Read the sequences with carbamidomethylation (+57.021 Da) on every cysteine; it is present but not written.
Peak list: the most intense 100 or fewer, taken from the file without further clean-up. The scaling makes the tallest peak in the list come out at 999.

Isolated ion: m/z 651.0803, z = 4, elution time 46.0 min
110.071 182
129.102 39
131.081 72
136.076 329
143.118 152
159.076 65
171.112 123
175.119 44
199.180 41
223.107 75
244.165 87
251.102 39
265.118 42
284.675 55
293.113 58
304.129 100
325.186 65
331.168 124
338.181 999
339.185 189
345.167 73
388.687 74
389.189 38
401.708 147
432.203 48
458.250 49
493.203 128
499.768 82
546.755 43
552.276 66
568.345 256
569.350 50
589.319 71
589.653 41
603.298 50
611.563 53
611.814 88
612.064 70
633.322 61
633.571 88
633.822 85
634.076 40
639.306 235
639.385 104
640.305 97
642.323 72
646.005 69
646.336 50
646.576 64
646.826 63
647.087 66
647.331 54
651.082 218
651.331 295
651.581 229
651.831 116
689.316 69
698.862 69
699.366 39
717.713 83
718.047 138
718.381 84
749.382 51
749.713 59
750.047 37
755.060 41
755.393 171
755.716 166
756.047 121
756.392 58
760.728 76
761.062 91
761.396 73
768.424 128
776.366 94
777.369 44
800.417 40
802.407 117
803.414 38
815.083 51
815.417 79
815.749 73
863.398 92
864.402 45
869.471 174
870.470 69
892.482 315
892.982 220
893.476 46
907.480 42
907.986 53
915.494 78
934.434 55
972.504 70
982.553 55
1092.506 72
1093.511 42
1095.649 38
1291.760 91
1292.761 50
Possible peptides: {"ASYESKGSRGLFILGTASHSVDYR": 0.99}
Elemental formula: C114H177N33O37
Calculated mass: 2600.2983 Da
Explained intensity: 59%
Cleavages seen: 14 of 23
Peak annotations: 175.119 y1 +R | 338.181 y2 +Y | 552.276 y4 +VD | 639.306 y5 +S | 776.366 y6 +H | 388.687 y6^2 | 863.398 y7 +S | 432.203 y7^2 | 934.434 y8 +A | 1092.506 y10 +GT | 546.755 y10^2 | 603.298 y11^2 +L | 646.005 y18^3 | 717.713 y20^3 +SK | 760.728 y21^3 +E | 815.083 y22^3 +Y | 611.563 y22^4 | 159.076 b2 +AS | 642.323 b12^2 | 698.862 b13^2 +I | 304.129 b3-H2O | 633.322 b12-H2O^2 | 131.081 a2 | 646.576 precursor-H2O^4 | 646.826 precursor-NH3^4 | 651.082 precursor^4 | 143.118 int GL-CO | 171.112 int GL | 223.107 int SY-CO | 251.102 int SY | 265.118 int YE-CO | 293.113 int YE | 110.071 Imm-H | 136.076 Imm-Y | 339.185 y2 isotope | 389.189 y6^2 isotope | 611.814 y22^4 isotope | 612.064 y22^4 2nd isotope | 633.822 b12-H2O^2 isotope | 640.305 y5 isotope | 646.336 y18^3 isotope | 651.331 precursor^4 isotope | 651.581 precursor^4 2nd isotope | 651.831 precursor^4 3rd isotope | 699.366 b13^2 isotope | 718.047 y20^3 isotope | 718.381 y20^3 2nd isotope | 761.062 y21^3 isotope | 761.396 y21^3 2nd isotope | 777.369 y6 isotope | 815.417 y22^3 isotope | 815.749 y22^3 2nd isotope | 864.402 y7 isotope | 1093.511 y10 isotope

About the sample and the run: The sample under study is from Homo sapiens. The sample was digested using trypsin. Ion dissociation was performed by HCD.